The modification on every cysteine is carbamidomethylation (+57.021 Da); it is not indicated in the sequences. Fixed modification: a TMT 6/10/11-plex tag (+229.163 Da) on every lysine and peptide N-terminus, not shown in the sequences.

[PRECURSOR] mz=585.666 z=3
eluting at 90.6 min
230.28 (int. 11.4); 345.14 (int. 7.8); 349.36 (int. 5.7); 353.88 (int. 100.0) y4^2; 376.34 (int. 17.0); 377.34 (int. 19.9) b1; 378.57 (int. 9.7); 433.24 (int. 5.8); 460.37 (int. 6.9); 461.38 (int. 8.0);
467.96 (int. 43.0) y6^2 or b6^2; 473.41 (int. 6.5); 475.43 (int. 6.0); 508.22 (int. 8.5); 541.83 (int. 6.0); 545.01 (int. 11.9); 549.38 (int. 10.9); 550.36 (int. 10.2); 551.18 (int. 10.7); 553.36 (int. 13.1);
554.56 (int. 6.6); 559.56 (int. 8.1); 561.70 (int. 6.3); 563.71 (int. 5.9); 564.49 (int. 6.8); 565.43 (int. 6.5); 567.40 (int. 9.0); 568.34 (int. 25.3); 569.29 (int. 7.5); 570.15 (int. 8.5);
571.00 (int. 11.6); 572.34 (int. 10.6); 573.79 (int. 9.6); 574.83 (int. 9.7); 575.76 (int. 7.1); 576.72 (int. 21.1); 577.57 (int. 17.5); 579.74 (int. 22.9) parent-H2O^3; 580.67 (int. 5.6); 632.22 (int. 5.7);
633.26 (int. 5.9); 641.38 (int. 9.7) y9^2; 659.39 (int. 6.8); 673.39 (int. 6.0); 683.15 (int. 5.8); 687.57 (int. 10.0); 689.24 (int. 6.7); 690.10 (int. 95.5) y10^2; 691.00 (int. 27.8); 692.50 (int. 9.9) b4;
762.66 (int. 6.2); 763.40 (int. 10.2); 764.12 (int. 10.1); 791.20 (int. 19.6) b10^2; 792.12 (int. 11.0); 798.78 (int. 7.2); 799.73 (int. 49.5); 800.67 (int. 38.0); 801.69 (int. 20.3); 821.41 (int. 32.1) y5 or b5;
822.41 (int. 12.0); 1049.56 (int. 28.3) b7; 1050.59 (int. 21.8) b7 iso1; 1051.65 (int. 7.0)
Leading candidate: FPAFELDSSKR - firm
Monoisotopic mass: 1753.9769 Da
Matched intensity: 41%
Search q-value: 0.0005
Protein: LanC-like protein 2 (LANCL2, Q9NS86)
Taxon: Homo sapiens
Observed mass: 1753.976 Da
Order not shown by the fragments: A3-F4, E5-D7, S8-K10

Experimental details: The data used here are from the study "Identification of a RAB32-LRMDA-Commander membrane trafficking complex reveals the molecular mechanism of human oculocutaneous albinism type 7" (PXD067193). Source species: Homo sapiens. Conditions of this sample: material: GFP-trap pulldown from cultured cells; treatment: GFP-trap pull-down; method: TMT 10plex, high-pH fractionated, SPS-MS3, Proteome Discoverer result file. The protein sample was treated with trypsin for digestion. MS2 fragmentation method: CID. MS2 resolution: low (0.5 m/z tolerance).